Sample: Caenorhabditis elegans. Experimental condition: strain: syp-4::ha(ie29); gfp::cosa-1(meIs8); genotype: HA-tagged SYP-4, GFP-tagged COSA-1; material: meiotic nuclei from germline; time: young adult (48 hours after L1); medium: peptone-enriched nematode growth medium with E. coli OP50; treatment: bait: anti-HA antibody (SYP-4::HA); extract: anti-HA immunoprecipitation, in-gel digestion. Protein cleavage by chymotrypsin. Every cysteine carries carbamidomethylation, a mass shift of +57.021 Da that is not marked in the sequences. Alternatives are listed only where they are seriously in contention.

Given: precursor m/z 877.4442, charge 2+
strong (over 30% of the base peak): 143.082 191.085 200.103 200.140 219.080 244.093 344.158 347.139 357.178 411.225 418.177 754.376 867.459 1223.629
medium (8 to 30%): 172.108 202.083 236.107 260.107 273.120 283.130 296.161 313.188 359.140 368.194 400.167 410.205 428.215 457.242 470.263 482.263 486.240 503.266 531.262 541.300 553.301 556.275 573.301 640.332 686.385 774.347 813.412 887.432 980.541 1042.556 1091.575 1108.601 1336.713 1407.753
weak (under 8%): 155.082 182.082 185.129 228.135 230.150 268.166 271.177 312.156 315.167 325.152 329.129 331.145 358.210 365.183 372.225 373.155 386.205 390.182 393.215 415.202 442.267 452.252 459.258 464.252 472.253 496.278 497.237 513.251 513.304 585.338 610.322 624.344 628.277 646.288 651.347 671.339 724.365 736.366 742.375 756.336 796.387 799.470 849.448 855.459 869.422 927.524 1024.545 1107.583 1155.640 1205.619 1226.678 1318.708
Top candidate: SMQAIDQIINSAAKTY (prob. 99%)
Chemical formula: C75H124N20O26S | Mass error: +1.3 ppm | Matched intensity: 78% | Bond coverage: 14 of 15 | Source protein: Pyruvate dehydrogenase E1 component subunit beta, mitochondrial (pdhb-1, O44451) | Species: Caenorhabditis elegans | Neutral mass: 1752.874 Da
Peaks accounted for: 182.082 y(1) | 283.130 y(2) | 411.225 y(3) | 482.263 y(4) | 553.301 y(5) | 640.332 y(6) | 754.376 y(7) | 867.459 y(8) | 980.541 y(9) | 1108.601 y(10) | 1223.629 y(11) | 1336.713 y(12) | 1407.753 y(13) | 219.080 b(2) | 347.139 b(3) | 418.177 b(4) | 531.262 b(5) | 646.288 b(6) | 774.347 b(7) | 887.432 b(8) | 393.215 y(3)-H2O | 464.252 y(4)-H2O | 736.366 y(7)-H2O | 849.448 y(8)-H2O | 1091.575 y(10)-NH3 | 1205.619 y(11)-H2O | 1318.708 y(12)-H2O | 329.129 b(3)-H2O | 400.167 b(4)-H2O | 513.251 b(5)-H2O | 628.277 b(6)-H2O | 756.336 b(7)-H2O | 869.422 b(8)-H2O | 191.085 a(2) | 390.182 a(4) | 503.266 a(5) | 143.082 int. AA | 172.108 int. QA-CO | 185.129 int. AI | 200.103 int. QA | 200.140 int. AK | 202.083 int. NS | 228.135 int. IN | 230.150 int. KT | 244.093 int. DQ | 260.107 int. MQ | 271.177 int. AAK | 273.120 int. NSA | 313.188 int. QAI | 315.167 int. INS | 331.145 int. MQA | 344.158 int. NSAA | 357.178 int. IDQ | 358.210 int. SAAK | 372.225 int. AAKT | 386.205 int. INSA | 428.215 int. QAID | 470.263 int. IDQI